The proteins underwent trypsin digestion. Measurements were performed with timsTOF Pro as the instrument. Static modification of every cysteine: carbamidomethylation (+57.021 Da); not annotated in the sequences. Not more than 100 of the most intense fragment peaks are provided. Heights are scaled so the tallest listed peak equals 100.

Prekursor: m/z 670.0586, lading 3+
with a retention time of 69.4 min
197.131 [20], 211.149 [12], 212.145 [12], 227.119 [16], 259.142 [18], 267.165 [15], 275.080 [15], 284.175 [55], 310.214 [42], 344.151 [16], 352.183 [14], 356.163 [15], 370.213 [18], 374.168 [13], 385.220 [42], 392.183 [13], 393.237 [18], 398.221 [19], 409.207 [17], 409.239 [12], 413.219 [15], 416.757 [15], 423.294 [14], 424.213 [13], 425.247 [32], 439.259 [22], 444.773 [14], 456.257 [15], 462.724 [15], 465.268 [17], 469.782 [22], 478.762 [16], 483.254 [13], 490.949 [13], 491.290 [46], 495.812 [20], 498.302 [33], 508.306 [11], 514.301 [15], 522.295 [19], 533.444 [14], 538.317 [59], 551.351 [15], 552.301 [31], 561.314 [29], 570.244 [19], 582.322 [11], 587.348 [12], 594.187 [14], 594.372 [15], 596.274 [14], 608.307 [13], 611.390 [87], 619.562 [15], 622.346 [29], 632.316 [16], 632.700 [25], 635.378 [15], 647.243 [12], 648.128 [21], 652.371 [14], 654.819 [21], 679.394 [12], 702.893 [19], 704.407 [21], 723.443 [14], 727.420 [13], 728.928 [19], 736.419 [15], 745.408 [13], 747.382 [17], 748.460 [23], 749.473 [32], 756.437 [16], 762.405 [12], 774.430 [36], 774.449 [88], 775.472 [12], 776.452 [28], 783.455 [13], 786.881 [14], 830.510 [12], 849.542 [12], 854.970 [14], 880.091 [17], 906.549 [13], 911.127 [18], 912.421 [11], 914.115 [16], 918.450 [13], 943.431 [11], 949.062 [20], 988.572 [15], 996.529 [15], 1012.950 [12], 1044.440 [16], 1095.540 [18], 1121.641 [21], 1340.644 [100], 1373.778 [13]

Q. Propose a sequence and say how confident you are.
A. LPVIDPLTGNTLYILTHK - 98%

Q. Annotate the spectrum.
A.
284.175: y2
385.220: y3
498.302: y4
611.390: y5
774.449: y6
988.572: y8
1373.778: y12
310.214: b3
423.294: b4
538.317: b5
635.378: b6
748.460: b7
1121.641: b11
594.372: y5-NH3
756.437: y6-H2O
622.346: y11-NH3 2+
727.420: y13-NH3 2+
374.168: internal TGNT
483.254: internal PLTGN
522.295: internal PVIDP

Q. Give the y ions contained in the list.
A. y2, y3, y4, y5, y6, y8 and y12.